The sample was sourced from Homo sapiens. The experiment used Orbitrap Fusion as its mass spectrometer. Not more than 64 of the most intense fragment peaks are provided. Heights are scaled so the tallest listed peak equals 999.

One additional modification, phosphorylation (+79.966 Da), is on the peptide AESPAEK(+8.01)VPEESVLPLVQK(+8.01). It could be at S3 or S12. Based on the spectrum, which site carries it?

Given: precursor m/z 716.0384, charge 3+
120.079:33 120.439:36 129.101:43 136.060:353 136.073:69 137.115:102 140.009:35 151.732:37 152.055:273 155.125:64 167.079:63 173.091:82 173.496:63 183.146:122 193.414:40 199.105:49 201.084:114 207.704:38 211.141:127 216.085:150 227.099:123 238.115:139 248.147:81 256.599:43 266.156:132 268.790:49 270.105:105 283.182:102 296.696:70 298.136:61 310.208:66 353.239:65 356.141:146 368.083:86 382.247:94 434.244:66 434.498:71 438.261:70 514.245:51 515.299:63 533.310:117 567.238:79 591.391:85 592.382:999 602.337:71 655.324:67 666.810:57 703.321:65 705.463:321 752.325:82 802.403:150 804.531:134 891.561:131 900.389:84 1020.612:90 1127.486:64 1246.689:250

A fit to y8 at 891.561, y9 at 1020.612 and y11 at 1246.689 is obtained with S3 and not with S12. Site = S3; peptide = AES(+79.97)PAEK(+8.01)VPEESVLPLVQK(+8.01).

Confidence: 0.99
Assigned peaks:
y5: 592.382
y6: 705.463
y11: 1246.689
b8-H3PO4: 802.403
PEE internal: 356.141
y7: 804.531
y2-NH3: 266.156
y8: 891.561
LP internal: 211.141
PE internal: 227.099
LP-CO internal: 183.146
PAEK(+8.01)V internal: 533.310
b2: 201.084
b3-H3PO4: 270.105
y2: 283.182
y1-H2O: 137.115
y3: 382.247
y9: 1020.612
b3: 368.083
b8: 900.389
a2: 173.091
b6-H3PO4: 567.238
y5++: 296.696
PLVQ internal: 438.261
PEESVL internal: 655.324
VLP internal: 310.208
PAEK(+8.01) internal: 434.244
y6++: 353.239
y1: 155.125
PAE internal: 298.136
PE-CO internal: 199.105